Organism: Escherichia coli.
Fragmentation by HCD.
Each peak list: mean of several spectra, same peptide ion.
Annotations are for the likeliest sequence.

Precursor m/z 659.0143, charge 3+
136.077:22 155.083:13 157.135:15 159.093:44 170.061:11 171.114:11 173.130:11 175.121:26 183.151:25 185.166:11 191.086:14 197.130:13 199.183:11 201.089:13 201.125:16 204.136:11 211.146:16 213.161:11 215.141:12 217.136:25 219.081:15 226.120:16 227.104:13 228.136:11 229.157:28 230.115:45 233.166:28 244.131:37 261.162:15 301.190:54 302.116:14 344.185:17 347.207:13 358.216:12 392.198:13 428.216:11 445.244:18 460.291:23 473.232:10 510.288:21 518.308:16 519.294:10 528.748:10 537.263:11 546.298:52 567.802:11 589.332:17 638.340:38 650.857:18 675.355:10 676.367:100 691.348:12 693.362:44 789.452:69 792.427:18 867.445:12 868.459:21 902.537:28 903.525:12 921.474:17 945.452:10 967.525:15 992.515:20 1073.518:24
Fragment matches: 175.121 is y1 +R, 347.207 is y3 +AT, 460.291 is y4 +I, 589.332 is y5 +E, 676.367 is y6 +S, 789.452 is y7 +I, 902.537 is y8 +I, 302.116 is b2 +WD, 945.452 is b7, 473.232 is b7^2+, 1073.518 is b8 +Q, 537.263 is b8^2+, 528.748 is b8-NH3^2+, 159.093 is imm W, 903.525 is y8 13C
Proposed sequence: WDLKTDWQIISEIATR (near certain, 99%)
Modified residues: none
Elemental formula: C90H139N23O27
Share of listed intensity explained: 31%
Backbone bonds with an ion: 9 of 15
From protein: Formate dehydrogenase H (fdhF, P07658)
Location: 473-488